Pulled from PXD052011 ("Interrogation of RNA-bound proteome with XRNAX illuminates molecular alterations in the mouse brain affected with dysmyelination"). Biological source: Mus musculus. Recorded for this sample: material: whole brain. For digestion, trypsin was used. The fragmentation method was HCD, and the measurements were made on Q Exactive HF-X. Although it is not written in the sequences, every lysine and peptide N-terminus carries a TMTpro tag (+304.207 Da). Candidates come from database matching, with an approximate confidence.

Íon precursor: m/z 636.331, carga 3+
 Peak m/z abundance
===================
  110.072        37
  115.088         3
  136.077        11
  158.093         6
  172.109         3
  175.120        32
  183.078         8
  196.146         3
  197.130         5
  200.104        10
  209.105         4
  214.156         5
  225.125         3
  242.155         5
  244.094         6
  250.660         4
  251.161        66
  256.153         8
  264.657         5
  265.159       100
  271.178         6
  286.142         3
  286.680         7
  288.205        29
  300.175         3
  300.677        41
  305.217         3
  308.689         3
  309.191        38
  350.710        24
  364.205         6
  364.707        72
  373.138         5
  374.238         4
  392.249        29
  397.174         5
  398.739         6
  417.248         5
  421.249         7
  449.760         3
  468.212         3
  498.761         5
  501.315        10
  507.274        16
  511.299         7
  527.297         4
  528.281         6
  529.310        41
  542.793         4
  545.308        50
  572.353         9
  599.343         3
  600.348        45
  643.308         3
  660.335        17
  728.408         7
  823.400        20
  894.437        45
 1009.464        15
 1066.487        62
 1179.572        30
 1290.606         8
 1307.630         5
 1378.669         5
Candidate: SHAQLGDAYDQEIR
How sure: 99%
Modifications: only the fixed ones; Formula: C75[13C]7H128N22[15N]2O28; Matched intensity: 80%; Backbone bonds with an ion: 13 of 13; Protein match: Neurofilament medium polypeptide (Nefm, P08553); Residues: 140-153; Taxon: Mus musculus; Observed mass: 1905.971 Da; Termini: one end was not made by the enzyme; Order not shown by the fragments: none
Marked peaks: H immonium = 110.072, Y immonium = 136.077, y1-NH3 = 158.093, AQ-CO internal = 172.109, y1 = 175.120, AQ internal = 200.104, HA internal = 209.105, DQ internal = 244.094, b2-H2O^2 = 256.153, b2^2 = 265.159, y2-NH3 = 271.178, LGD internal = 286.142, y2 = 288.205, b3^2 = 300.677, whole tag = 305.217, b4^2 = 364.707, DQE internal = 373.138, b1 = 392.249, y3 = 417.248, b5^2 = 421.249, b6^2 = 449.760, b7-NH3^2 = 498.761, a2 = 501.315, b7^2 = 507.274, b2-H2O = 511.299, y4-H2O = 527.297, y4-NH3 = 528.281, b2 = 529.310, b8^2 = 542.793, y4 = 545.308, a3 = 572.353, b3 = 600.348, y5-NH3 = 643.308, y5 = 660.335, b4 = 728.408, y6 = 823.400, y7 = 894.437, y8 = 1009.464, y9 = 1066.487, y10 = 1179.572, y11-NH3 = 1290.606, y11 = 1307.630, y12 = 1378.669